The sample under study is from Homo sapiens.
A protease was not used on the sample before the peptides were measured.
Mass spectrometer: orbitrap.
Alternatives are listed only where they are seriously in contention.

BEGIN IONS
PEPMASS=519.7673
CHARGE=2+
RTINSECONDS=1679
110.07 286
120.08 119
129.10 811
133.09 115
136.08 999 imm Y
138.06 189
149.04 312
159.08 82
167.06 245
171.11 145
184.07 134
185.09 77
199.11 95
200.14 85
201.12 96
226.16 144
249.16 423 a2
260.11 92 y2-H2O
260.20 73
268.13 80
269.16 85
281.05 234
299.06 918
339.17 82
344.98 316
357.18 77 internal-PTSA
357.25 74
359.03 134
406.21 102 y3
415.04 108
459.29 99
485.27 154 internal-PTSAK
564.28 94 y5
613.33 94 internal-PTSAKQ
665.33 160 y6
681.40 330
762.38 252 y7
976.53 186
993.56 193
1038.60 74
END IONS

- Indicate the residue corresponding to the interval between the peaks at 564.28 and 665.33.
  A gap of 101.05 fits threonine (T), residue mass 101.05.

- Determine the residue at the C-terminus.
  The residue is methionine (M).

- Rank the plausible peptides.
  IYPTSAKQM (confidence 0.99)